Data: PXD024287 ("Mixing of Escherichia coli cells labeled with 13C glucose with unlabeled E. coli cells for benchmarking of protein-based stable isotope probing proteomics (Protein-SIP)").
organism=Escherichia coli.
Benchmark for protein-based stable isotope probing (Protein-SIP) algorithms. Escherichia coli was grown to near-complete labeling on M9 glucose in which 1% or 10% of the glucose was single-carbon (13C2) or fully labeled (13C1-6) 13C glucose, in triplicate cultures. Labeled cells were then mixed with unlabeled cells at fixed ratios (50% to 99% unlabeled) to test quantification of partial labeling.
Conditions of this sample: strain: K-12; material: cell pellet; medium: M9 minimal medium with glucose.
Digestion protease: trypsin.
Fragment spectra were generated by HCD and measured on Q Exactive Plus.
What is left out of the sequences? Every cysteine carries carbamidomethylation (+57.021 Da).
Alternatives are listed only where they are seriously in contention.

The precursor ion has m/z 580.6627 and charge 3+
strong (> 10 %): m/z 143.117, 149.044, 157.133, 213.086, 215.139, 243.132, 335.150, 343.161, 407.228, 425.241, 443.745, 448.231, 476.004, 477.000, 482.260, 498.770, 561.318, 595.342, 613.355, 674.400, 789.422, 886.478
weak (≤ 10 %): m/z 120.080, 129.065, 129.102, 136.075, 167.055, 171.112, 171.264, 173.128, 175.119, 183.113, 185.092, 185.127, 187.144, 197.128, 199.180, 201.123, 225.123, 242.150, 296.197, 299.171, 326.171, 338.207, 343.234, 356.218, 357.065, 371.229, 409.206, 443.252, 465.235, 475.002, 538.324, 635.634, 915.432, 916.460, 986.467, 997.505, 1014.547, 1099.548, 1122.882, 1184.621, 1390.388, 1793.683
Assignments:
| m/z | ion |
|---|---|
| 143.117 | int IG-CO |
| 171.112 | int IG |
| 173.128 | int LS-CO |
| 175.119 | y1+ |
| 183.113 | int LS-H2O |
| 185.092 | int PD-CO |
| 201.123 | int LS |
| 213.086 | int PD |
| 215.139 | a2+ |
| 225.123 | b2-H2O+ |
| 242.150 | int IQ |
| 243.132 | b2+ |
| 299.171 | int GIQ |
| 326.171 | int PDI |
| 335.150 | y2+ |
| 338.207 | b3-H2O+ |
| 356.218 | b3+ |
| 371.229 | int LSIG |
| 425.241 | b4-H2O+ |
| 443.252 | b4+ |
| 443.745 | y7++ |
| 448.231 | y3+ |
| 498.770 | y8-H2O++ |
| 538.324 | b5-H2O+ |
| 561.318 | y4+ |
| 595.342 | b6-H2O+ |
| 613.355 | b6+ |
| 674.400 | y5+ |
| 789.422 | y6+ |
| 886.478 | y7+ |
| 997.505 | y8-NH3+ |
| 1014.547 | y8+ |
Suggested sequence: ELLSIGIQPDILICR
Reliability: secure, 99%
PTMs: only the fixed ones
Elemental formula: C77H134N20O23S
Monoisotopic mass: 1738.9651 Da
Precursor mass error: +0.6 ppm
Bond coverage: 12 of 14
Protein match: CTP synthase (pyrG, P0A7E7)
Taxon: Escherichia coli
Order taken from the database: E1-L2, I5-G6